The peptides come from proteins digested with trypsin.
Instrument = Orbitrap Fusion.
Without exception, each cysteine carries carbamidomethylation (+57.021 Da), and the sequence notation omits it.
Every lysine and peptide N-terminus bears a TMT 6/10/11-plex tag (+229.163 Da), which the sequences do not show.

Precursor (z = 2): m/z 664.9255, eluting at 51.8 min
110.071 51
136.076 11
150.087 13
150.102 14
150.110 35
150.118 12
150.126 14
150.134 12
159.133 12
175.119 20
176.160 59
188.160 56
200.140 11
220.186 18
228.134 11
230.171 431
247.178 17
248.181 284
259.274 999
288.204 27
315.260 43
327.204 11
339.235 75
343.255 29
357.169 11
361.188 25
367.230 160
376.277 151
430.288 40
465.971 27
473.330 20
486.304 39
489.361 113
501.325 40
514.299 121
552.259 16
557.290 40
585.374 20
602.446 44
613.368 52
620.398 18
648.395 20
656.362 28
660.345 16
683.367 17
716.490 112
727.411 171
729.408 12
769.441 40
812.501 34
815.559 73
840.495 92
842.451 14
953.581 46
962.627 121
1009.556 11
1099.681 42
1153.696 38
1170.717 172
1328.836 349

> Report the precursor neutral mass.
(m/z − 1.00728) × 2 = 1327.836 Da.

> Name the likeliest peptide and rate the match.
HFVNIIK
Estimated probability: 0.99

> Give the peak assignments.
imm. H	110.07
cleaved tag	230.17
VNI internal	327.20
a1	339.24
FVN internal	361.19
b1	367.23
y1	376.28
a2	486.30
y2	489.36
b2	514.30
a3	585.37
y3	602.45
b3	613.37
y4	716.49
b4	727.41
a5	812.50
y5	815.56
b5	840.50
b6	953.58
y6	962.63

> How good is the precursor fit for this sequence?
We calculate m/z 664.9264, so the error is -1.3 ppm.

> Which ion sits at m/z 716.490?
The signal at m/z 716.490 is annotated y4: the last 4 residues (NIIK), charge 1+.

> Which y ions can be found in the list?
y1, y2, y3, y4, y5 and y6.